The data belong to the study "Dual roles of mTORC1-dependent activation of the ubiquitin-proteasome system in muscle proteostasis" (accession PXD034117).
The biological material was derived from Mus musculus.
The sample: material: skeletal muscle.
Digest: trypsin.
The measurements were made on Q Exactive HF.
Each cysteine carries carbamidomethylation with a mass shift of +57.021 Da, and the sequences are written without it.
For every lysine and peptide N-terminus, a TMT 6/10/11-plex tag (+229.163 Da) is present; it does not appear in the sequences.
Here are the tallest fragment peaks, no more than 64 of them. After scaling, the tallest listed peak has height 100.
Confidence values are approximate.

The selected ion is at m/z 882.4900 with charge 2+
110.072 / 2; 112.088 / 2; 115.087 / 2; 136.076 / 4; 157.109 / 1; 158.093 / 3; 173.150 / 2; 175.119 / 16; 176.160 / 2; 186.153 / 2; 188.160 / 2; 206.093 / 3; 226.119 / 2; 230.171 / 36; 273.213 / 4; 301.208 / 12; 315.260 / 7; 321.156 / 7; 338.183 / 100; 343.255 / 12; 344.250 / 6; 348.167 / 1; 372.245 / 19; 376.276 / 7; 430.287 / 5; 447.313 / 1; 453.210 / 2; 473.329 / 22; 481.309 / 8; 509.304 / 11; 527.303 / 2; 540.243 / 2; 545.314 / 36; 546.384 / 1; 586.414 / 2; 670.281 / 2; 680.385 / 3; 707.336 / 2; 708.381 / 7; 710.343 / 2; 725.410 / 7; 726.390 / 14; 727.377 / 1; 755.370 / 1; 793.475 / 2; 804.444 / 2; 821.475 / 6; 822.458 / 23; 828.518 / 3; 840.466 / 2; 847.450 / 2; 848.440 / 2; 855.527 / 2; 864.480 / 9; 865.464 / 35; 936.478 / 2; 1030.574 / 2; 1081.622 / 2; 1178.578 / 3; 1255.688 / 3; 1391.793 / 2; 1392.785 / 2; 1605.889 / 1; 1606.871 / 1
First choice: AAHPQSDGANLPK, 90%
Precursor error: -4.4 ppm; Backbone bonds with an ion: 8 of 12; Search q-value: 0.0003; Protein match: Glycosylphosphatidylinositol-anchored high density lipoprotein-binding protein 1 (Gpihbp1, Q9D1N2); Protein positions: 177-189; Organism: Mus musculus; Neutral mass: 1762.965 Da; Order not fixed by the main ion series: P4-Q5, S6-D7, G8-N10
Matched peaks:
| m/z | ion |
|---|---|
| 376.28 | y1 |
| 473.33 | y2 |
| 586.41 | y3 |
| 828.52 | y6 |
| 1030.57 | y8 |
| 1255.69 | y10 |
| 301.21 | b1 |
| 372.25 | b2 |
| 509.30 | b3 |
| 936.48 | b7 |
| 1178.58 | b10 |
| 273.21 | a1 |
| 344.25 | a2 |
| 481.31 | a3 |
| 110.07 | Imm-H |
| 230.17 | whole tag |